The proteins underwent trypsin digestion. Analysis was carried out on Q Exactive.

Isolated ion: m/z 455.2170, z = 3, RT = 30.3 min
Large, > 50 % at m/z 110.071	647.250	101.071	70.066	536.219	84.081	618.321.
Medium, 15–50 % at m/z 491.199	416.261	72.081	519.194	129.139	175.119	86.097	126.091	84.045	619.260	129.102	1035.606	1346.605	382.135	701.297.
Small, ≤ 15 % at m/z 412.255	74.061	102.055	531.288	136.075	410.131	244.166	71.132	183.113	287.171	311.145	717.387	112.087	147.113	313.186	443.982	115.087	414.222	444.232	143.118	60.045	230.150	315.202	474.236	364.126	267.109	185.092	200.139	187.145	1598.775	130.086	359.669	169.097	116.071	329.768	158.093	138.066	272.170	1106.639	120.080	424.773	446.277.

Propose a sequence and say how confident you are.
HEDHQVSDGALR
Chance of being right: 0.99
Also possible: nothing close

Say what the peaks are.
175.12 (y1), 416.26 (y4), 531.29 (y5), 618.32 (y6), 717.39 (y7), 267.11 (b2), 382.14 (b3), 519.19 (b4), 647.25 (b5), 158.09 (y1-NH3), 414.22 (y8-H2O 2+), 364.13 (b3-H2O), 491.20 (a4), 619.26 (a5), 60.05 (S immonium), 72.08 (V immonium), 84.05 (E-H2O immonium), 86.10 (L/I immonium), 101.07 (Q immonium), 102.06 (E immonium), 110.07 (H immonium), 112.09 (R-NH3 immonium)